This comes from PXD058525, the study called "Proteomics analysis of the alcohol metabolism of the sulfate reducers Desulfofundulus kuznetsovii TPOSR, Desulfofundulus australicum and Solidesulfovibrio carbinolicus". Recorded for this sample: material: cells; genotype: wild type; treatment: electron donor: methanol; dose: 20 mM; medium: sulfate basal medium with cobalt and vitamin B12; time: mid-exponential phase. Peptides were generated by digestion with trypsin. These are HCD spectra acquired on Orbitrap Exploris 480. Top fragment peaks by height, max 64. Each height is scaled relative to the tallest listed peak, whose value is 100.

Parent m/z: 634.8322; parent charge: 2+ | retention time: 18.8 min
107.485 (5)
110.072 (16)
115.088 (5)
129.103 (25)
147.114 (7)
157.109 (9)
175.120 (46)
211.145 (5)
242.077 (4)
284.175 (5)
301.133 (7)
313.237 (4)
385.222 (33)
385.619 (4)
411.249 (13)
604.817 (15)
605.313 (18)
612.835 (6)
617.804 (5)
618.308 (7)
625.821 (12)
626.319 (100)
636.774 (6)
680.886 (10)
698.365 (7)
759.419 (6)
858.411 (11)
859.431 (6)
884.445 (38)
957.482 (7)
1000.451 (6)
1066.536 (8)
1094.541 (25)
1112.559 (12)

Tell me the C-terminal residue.
Arginine, symbol R.

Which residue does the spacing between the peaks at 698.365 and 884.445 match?
Observed difference: 186.080. Matching residue: tryptophan (W). Residue mass: 186.079.

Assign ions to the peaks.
{"y1 +R": 175.120, "y3 +VH": 411.249, "y6 +SAE": 698.365, "y7 +W": 884.445, "y9 +LD": 1112.559, "b3 +RLD": 385.222, "b7": 858.411, "b8 +V": 957.482, "b9 +H": 1094.541, "y1-H2O": 157.109, "prec-H2O^2+": 625.821, "prec-NH3^2+": 626.319, "imm. H": 110.072}

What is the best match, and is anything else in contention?
#1 RLDWSAEVHR (99%)

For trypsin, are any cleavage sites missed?
1, located after R1.